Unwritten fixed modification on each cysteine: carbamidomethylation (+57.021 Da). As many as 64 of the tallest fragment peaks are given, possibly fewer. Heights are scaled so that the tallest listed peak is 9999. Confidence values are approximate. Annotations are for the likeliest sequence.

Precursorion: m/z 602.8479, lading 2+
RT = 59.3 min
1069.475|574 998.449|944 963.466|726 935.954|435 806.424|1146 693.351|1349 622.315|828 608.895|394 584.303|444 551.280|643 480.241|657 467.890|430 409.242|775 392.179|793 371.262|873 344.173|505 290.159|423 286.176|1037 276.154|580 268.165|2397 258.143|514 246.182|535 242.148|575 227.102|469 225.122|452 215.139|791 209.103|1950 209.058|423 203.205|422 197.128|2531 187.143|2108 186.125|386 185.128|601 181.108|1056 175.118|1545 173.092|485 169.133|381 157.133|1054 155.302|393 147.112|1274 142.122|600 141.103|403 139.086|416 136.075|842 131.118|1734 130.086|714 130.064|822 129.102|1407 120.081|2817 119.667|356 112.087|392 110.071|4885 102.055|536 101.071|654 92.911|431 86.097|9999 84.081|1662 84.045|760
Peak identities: y1 at 147.11 | y2 at 276.15 | y4 at 480.24 | y5 at 551.28 | y6 at 622.32 | y7 at 693.35 | y8 at 806.42 | b2 at 215.14 | b3 at 286.18 | y1-H2O at 129.10 | y1-NH3 at 130.09 | y2-H2O at 258.14 | b2-H2O at 197.13 | b3-H2O at 268.17 | a2 at 187.14 | internal AI-CO at 157.13 | internal TA at 173.09 | internal AI at 185.13 | immonium E-H2O at 84.05 | immonium K-NH3 at 84.08 | immonium L/I at 86.10 | immonium E at 102.06 | immonium F at 120.08
Candidate: ITAIIAAAGFEK (99%)
Molecular formula: C56H93N13O16 | Calculated mass: 1203.6863 Da | Matched intensity: 57% | Backbone bonds with an ion: 9 of 11 | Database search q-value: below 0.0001

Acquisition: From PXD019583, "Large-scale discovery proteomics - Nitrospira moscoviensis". Sampled organism(s): Nitrospira moscoviensis. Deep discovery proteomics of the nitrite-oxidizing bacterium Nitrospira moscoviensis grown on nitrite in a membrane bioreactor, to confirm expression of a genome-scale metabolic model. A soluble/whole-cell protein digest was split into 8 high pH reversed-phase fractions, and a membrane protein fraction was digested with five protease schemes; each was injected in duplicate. Recorded for this sample: run type: fraction series; strain: M-1; genome: NZ_CP011801.1; material: cells; medium: NOB mineral salts medium with nitrite; setting: membrane bioreactor, steady state; extract: soluble protein fraction, high pH reversed-phase fractionated; fraction: high pH fraction 8. The protein sample was treated with trypsin for digestion. Spectrometer: Q Exactive.